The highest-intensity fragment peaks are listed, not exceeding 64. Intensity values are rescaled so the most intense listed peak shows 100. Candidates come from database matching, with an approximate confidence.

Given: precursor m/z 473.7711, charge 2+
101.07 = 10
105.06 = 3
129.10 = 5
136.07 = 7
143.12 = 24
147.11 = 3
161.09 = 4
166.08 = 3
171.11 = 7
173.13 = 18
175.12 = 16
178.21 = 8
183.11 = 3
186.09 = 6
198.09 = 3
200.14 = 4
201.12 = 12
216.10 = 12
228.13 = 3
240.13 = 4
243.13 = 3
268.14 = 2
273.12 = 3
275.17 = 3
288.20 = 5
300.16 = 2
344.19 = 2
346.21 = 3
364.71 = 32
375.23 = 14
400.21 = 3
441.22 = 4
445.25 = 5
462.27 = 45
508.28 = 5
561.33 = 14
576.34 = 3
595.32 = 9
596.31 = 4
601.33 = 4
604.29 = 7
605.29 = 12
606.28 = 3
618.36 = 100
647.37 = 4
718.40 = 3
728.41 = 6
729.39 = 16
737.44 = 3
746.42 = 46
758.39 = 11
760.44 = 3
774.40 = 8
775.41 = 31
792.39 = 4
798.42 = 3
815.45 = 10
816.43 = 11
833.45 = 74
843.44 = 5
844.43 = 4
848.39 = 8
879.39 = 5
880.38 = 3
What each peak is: 618.36 y6, 833.45 y8, 746.42 y7, 462.27 y4, 364.71 y7-H2O(2+), 173.13 a2, 729.39 y7-NH3, 175.12 y1, 561.33 y5, 375.23 y3, 201.12 b2, 216.10 internal SQ, 816.43 y8-NH3, 101.07 imm(Q), 186.09 internal QG, 728.41 y7-H2O, 288.20 y2, 445.25 y4-NH3, 601.33 y6-NH3, 273.12 internal SQG, 183.11 b2-H2O, 198.09 internal SQ-H2O
Assignment: ISQGVSSLR
Reliability: 99%
Alternatives: nothing close
Modified residues: none | Chemical formula: C39H71N13O14 | Precursor mass error: +3.5 ppm | Protein match: Phycobiliprotein ApcE (apcE, M9PS01) | Neutral mass: 945.528 Da
Probable co-eluting peptide: AVGLEEAGAK [z=2] - 147.11 y1, 171.11 b2, 228.13 b3, 275.17 y3, 604.29 y6, 774.40 y8

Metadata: In terms of species, the sample is from Pyropia haitanensis. Sample conditions: material: thalli; treatment: hydrated (control). enzyme=trypsin. Instrument = Orbitrap Fusion Lumos; fragmentation = HCD.